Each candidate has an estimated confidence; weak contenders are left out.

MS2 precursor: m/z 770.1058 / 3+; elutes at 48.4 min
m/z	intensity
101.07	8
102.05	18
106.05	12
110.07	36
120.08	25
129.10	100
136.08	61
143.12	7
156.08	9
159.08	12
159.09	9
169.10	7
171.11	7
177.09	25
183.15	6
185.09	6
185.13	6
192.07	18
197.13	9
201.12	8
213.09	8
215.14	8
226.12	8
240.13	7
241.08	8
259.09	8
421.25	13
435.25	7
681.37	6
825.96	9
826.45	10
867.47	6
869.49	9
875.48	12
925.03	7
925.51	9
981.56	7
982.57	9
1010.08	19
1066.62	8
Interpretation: ANKKENAIISPFSLHVVLGLAS (fairly high)
Formula: C105H174N28O30 | Calculated mass: 2307.2951 Da | Precursor error: +0.2 ppm | Source protein: Serine protease inhibitor 3/4 isoform X1 (LOC103518206, A0A3Q0JCE8) | Organism: Diaphorina citri | Measured neutral mass: 2307.296 Da | Order not fixed by the main ion series: A1-I8, S10-H15
Peak assignments: imm H = 110.07 | imm F = 120.08 | y2 = 177.09 | b19(2+) = 1010.08 | imm E = 102.05 | y2-18 = 159.08 | y1 = 106.05 | b16(2+) = 875.48 | y18-17(2+) = 925.51 | b9 = 982.57 | b8 = 869.49 | b15(2+) = 825.96 | b20(2+) = 1066.62 | b17(2+) = 925.03 | b18(2+) = 981.56 | b8(2+) = 435.25 | int PFSLHV = 681.37

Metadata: Sampled organism(s): Diaphorina citri. Take into account that no protease digestion was applied to these peptides. Instrument of acquisition: Orbitrap Fusion Lumos.